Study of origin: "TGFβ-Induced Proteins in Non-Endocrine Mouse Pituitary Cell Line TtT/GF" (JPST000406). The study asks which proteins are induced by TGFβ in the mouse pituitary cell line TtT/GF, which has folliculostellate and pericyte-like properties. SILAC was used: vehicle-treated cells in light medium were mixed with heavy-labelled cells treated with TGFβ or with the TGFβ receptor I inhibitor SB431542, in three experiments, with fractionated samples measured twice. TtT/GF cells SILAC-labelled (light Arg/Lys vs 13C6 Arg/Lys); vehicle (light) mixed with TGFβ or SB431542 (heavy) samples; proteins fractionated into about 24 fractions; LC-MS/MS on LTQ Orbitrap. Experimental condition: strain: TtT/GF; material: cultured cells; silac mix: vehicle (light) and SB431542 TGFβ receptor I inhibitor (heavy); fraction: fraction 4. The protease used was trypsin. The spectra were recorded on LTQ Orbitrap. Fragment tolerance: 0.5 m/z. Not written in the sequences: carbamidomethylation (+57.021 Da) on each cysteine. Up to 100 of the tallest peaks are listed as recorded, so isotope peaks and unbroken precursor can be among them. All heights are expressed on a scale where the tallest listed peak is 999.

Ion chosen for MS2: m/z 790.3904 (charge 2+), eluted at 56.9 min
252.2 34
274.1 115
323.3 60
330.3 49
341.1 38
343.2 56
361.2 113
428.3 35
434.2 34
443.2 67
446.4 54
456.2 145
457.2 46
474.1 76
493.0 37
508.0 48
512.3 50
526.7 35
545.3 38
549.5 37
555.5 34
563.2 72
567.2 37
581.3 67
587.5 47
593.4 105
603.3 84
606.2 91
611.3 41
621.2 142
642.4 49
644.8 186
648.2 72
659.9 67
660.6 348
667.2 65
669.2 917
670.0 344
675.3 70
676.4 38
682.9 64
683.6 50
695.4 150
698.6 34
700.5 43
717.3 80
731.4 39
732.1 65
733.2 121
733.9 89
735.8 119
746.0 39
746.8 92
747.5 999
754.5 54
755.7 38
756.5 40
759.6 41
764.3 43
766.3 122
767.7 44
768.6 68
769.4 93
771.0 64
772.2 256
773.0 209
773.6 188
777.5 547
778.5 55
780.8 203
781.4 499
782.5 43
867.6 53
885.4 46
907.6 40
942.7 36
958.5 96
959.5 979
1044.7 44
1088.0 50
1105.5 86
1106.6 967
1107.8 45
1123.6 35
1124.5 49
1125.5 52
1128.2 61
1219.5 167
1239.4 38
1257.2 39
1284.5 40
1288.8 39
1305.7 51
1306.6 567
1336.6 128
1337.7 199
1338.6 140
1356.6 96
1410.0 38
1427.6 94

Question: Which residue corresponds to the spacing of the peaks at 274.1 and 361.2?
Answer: Gap 87.1: serine (S), residue mass 87.0.

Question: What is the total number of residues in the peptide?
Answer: The peptide is 13 residues long.

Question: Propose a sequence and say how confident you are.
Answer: LCSLFYTNEEVAK[Label:13C(6)] (near certain)

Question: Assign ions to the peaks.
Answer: 274.1 (b2); 323.3 (y3); 343.2 (b3-H2O); 361.2 (b3); 434.2 (y4-H2O); 456.2 (b4-H2O); 581.3 (y5); 593.4 (a5); 603.3 (b5-H2O); 621.2 (b5); 644.8 (y11-H2O 2+); 695.4 (y6); 766.3 (b6-H2O); 781.4 (prec-H2O 2+); 885.4 (b7); 959.5 (y8); 1106.6 (y9); 1306.6 (y11); 1356.6 (b11); 1427.6 (b12)

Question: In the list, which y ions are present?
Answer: y3, y5, y6, y8, y9 and y11.